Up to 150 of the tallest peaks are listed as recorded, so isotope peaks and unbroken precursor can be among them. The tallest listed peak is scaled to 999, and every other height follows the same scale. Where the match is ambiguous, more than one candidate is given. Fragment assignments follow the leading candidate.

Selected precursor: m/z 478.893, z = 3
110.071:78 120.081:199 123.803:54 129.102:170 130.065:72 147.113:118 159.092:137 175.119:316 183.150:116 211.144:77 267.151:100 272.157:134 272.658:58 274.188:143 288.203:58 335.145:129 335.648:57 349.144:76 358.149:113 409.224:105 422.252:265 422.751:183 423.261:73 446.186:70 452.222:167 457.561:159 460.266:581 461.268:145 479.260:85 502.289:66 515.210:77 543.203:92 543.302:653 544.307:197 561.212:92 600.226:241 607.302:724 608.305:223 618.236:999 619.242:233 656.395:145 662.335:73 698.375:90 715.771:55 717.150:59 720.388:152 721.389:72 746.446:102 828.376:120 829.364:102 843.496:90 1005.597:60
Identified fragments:
- immonium W, 159.092
- y1, 175.119
- internal PI-CO, 183.150
- internal PI, 211.144
- y2, 274.188
- b7-H2O(2+), 349.144
- b7(2+), 358.149
- y6(2+), 409.224
- b4, 446.186
- p-CH4SO(3+), 457.561
- y3, 460.266
- y3 iso1, 461.268
- b5-H2O, 543.203
- y4-CH4SO, 543.302
- y4-CH4SO iso1, 544.307
- b5, 561.212
- b6-H2O, 600.226
- y4, 607.302
- y4 iso1, 608.305
- b6, 618.236
- b6 iso1, 619.242
- y5, 720.388
- y5 iso1, 721.389
- b8, 828.376
Peptide call: KDSDDGPIM[+15.9949]WVR
Confidence: 99%
Also possible: none in contention
Modified residues: oxidation on M9
Chemical formula: C61H95N17O21S
Theoretical neutral mass: 1433.6609 Da
Cleavages seen: 8 of 11
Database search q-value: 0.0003
Source protein: Lysine-specific demethylase RSBN1L (RSBN1L, Q6PCB5)
Residues: 511-522
Protein's organism: Homo sapiens
Measured neutral mass: 1433.657 Da
Stretches of unproven order: K1-D4

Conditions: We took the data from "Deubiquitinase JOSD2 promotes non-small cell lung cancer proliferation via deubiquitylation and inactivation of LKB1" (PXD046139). Organism of origin: Homo sapiens. Protein digestion was performed with trypsin. MS/MS on Q Exactive Plus, fragmentation by HCD.